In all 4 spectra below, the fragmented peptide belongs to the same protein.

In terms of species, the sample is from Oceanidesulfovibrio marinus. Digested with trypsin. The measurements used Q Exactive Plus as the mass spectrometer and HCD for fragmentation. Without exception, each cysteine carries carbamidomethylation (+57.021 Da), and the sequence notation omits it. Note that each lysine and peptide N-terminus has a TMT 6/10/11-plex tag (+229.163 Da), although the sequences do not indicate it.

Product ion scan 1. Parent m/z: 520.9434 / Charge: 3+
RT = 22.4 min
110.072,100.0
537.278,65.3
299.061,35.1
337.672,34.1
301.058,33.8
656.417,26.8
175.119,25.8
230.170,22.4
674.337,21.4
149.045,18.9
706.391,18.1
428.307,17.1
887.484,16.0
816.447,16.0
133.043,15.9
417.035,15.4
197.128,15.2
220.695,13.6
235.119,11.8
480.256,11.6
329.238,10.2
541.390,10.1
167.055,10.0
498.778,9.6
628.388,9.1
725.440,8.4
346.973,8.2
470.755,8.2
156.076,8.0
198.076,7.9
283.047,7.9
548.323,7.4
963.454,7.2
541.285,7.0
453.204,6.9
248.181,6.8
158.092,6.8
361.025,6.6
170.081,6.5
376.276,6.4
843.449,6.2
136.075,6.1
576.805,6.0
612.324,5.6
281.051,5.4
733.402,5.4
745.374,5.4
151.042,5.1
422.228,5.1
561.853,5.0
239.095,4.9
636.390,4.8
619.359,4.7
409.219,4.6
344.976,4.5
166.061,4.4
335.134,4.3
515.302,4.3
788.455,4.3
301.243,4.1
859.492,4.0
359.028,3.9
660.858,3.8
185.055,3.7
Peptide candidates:
1. VVLDCAHGAAYR (confident)
Interpreted peaks: immonium H = 110.07, y5 = 537.28, y6 2+ = 337.67, b4 = 656.42, y1 = 175.12, tag ion = 230.17, y6 = 674.34, b2 = 428.31, b6 = 887.48, b5 = 816.45, immonium C(cam) = 133.04, y4 = 480.26, b1 = 329.24, b3 = 541.39, b8 2+ = 541.29, y8 2+ = 453.20, y1-NH3 = 158.09, immonium Y = 136.08, b9 2+ = 576.81, b10 2+ = 612.32, y7 = 745.37, y3 = 409.22, a5 = 788.46, a1 = 301.24, a6 = 859.49

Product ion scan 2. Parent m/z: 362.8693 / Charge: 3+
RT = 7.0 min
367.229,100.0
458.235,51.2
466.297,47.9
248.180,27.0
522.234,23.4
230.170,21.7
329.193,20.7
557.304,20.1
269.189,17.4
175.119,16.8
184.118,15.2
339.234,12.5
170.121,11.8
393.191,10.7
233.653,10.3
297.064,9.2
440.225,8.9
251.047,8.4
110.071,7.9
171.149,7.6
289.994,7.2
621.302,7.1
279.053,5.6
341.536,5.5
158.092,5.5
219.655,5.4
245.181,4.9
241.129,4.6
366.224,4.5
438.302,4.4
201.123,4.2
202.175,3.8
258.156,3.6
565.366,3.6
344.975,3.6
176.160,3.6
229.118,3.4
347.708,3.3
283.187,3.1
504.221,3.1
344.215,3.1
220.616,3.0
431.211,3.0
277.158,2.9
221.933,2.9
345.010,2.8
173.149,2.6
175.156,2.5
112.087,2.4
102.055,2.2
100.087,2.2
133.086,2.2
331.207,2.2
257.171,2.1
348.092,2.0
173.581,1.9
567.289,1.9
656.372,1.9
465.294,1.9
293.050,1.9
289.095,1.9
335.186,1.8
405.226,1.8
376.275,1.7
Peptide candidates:
1. HVVEAM[+15.9949]R (confident)
Interpreted peaks: b1 = 367.23, y4-CH4SO = 458.24, b2 = 466.30, y4 = 522.23, tag ion = 230.17, y3-CH4SO = 329.19, y5-CH4SO = 557.30, y1 = 175.12, b1 2+ = 184.12, a1 = 339.23, y3 = 393.19, b2 2+ = 233.65, immonium H = 110.07, y5 = 621.30, prec-CH4SO 3+ = 341.54, y1-NH3 = 158.09, a2 = 438.30, internal-VE-CO = 201.12, y2-CH4SO = 258.16, b3 = 565.37, internal-VE = 229.12, b4 2+ = 347.71, b3 2+ = 283.19, y4-H2O = 504.22, immonium R-NH3 = 112.09, immonium E = 102.06, y6-CH4SO = 656.37

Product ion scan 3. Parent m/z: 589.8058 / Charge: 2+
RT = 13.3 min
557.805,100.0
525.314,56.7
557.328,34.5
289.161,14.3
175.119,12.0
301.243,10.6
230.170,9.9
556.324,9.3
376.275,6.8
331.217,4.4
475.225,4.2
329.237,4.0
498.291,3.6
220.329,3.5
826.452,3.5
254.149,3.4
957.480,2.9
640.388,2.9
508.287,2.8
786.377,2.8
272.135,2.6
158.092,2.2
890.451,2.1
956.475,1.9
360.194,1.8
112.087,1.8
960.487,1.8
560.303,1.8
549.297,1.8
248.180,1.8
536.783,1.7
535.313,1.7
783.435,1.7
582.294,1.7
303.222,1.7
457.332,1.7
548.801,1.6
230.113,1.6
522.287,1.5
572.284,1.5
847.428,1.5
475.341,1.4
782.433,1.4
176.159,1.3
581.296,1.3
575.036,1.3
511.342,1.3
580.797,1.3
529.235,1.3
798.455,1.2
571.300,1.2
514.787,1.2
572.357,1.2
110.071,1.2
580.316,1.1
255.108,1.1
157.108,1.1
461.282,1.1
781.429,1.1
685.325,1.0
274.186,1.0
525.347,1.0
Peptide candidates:
1. VM[+15.9949]VEGENR (confident)
Interpreted peaks: prec-CH4SO 2+ = 557.81, b3-H2O = 557.33, y2 = 289.16, y1 = 175.12, a1 = 301.24, tag ion = 230.17, y4 = 475.23, b1 = 329.24, b6-CH4SO = 826.45, b4-CH4SO = 640.39, y7-CH4SO = 786.38, y2-NH3 = 272.14, y1-NH3 = 158.09, b6 = 890.45, immonium R-NH3 = 112.09, prec-NH3 2+ = 581.30, b3-CH4SO = 511.34, prec-H2O 2+ = 580.80, y1-H2O = 157.11, y6-H2O = 685.33

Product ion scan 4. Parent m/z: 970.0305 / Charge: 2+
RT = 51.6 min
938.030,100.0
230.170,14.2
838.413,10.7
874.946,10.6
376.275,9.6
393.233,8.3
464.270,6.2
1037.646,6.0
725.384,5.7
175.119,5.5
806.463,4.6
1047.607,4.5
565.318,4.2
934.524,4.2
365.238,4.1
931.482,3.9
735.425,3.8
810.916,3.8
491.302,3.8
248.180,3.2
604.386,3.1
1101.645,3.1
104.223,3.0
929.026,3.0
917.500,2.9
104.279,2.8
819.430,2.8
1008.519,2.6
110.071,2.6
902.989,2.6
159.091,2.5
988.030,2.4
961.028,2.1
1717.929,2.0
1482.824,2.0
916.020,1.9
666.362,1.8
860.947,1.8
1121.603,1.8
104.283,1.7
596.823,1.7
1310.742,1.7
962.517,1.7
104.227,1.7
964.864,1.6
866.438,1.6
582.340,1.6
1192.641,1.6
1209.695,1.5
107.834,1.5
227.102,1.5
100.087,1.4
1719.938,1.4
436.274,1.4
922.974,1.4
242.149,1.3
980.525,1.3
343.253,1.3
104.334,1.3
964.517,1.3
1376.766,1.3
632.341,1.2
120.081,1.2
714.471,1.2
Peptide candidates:
1. YATTGDGILAALQLM[+15.9949]R (confident)
Interpreted peaks: prec-CH4SO 2+ = 938.03, tag ion = 230.17, b6 = 838.41, b1 = 393.23, b2 = 464.27, y10-CH4SO = 1037.65, y1 = 175.12, b3 = 565.32, a1 = 365.24, y10 = 1101.65, b8 = 1008.52, prec-H2O 2+ = 961.03, y15-CH4SO = 1482.82, b4 = 666.36, b9 = 1121.60, y13-CH4SO = 1310.74, b10 = 1192.64, y12-CH4SO = 1209.70, a2 = 436.27, a8 = 980.53, b12 = 1376.77

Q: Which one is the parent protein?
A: Phosphoglucosamine mutase (glmM, A0ABX6NFN6).

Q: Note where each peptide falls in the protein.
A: VVLDCAHGAAYR (180-191), HVVEAMR (314-320), YATTGDGILAALQLMR (339-354), VMVEGENR (424-431).

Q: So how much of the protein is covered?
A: 43/450 residues (10%).